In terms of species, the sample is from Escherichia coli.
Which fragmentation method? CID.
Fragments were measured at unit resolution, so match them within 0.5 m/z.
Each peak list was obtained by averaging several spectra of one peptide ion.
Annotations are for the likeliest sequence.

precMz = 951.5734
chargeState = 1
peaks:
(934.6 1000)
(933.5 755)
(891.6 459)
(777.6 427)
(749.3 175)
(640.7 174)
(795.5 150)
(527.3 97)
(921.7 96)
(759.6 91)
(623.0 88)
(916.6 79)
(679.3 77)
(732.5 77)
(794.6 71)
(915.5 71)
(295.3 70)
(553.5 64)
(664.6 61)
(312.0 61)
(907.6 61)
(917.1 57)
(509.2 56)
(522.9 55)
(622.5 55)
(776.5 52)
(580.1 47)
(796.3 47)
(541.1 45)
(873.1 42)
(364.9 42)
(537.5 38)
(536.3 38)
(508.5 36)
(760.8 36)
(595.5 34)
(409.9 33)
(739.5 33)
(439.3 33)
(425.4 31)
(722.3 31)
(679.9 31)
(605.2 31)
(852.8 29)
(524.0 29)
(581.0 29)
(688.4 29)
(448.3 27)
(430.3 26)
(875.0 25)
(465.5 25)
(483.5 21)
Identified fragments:
527.3  b5
777.6  b7 +LH
759.6  b7-H2O
640.7  b6 or y5
933.5  prec-H2O
934.6  prec-NH3
Peptide candidates: {"VIVSQLHR": "99%"}
Elemental formula: C42H74N14O11 | Calculated monoisotopic mass: 950.5661 Da | Species: Escherichia coli